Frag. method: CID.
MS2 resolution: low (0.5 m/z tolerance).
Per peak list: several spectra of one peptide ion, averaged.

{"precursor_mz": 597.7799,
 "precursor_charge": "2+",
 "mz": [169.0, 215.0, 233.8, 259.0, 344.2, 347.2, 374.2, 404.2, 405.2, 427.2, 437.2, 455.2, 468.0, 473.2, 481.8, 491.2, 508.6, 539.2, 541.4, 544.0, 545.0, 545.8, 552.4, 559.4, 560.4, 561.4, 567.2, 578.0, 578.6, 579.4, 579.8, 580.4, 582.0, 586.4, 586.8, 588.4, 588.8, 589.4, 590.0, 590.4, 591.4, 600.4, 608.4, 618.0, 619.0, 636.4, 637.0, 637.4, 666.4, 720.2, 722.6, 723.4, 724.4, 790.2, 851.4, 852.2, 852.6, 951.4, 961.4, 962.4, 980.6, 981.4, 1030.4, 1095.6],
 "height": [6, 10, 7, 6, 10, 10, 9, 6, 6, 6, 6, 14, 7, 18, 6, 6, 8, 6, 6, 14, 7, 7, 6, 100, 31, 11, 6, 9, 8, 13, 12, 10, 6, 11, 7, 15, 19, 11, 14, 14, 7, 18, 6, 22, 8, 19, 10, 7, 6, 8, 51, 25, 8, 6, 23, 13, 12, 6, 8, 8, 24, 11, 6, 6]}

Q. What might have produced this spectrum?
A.
  VDEEYPDLSK, probability 99%

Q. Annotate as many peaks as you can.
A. {"b2": 215.0, "b3": 344.2, "y3": 347.2, "b4-H2O": 455.2, "b4": 473.2, "y5-H2O": 541.4, "y5": 559.4, "y5 isotope": 560.4, "prec-H2O^2+": 588.8, "a5": 608.4, "b5": 636.4, "y6": 722.6, "y6 isotope": 723.4, "y7": 851.4, "b8": 961.4, "y8": 980.6, "y8 isotope": 981.4, "b9-H2O": 1030.4, "y9": 1095.6}

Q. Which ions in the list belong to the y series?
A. y3, y5, y6, y7, y8 and y9.

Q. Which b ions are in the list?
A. b2, b3, b4, b5 and b8.

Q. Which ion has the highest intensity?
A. m/z 559.4 represents y5, namely the last 5 residues (PDLSK), charge 1+.